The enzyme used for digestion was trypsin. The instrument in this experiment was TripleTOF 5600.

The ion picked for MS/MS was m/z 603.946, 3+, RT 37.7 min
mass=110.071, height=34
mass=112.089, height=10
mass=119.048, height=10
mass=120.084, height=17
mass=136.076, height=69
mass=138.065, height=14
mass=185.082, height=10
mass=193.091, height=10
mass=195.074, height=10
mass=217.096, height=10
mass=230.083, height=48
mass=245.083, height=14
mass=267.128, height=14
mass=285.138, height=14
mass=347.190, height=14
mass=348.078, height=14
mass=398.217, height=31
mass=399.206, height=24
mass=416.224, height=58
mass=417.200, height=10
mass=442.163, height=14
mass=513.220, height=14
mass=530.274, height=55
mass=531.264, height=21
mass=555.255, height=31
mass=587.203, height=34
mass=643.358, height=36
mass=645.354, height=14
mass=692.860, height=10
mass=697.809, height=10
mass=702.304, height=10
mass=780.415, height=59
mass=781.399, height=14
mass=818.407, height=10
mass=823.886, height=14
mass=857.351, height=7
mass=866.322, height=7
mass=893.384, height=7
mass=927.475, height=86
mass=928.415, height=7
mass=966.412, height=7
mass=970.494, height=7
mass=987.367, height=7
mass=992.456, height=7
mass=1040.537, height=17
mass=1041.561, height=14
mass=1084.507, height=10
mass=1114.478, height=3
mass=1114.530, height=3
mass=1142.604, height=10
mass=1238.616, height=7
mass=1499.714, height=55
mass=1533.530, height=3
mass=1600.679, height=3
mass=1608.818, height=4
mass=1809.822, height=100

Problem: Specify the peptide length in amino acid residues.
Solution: Its length is 15 residues.

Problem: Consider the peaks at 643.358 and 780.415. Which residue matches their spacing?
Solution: Gap: 137.057 | Match: histidine (H) | Residue mass: 137.059

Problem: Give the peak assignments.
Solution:
110.071: imm. H
112.089: imm. R-NH3
120.084: imm. F
136.076: imm. Y
285.138: int(FH)
398.217: y4-H2O
399.206: y4-NH3
416.224: y4
530.274: y5
643.358: y6
692.860: y12++
697.809: b11++
780.415: y7
823.886: y14++
866.322: b7-NH3
927.475: y8
1238.616: y11-NH3
1499.714: y13
1809.822: prec

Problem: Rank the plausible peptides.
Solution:
1) YM[Oxidation]DENTIFHLNPSGR, probability 99%

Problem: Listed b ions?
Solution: b11.

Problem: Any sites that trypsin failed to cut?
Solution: None.

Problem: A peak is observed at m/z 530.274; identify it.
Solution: That's y5 at m/z 530.274, in other words the last 5 residues (NPSGR), charge 1+.

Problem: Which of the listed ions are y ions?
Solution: y4, y5, y6, y7, y8, y12, y13 and y14.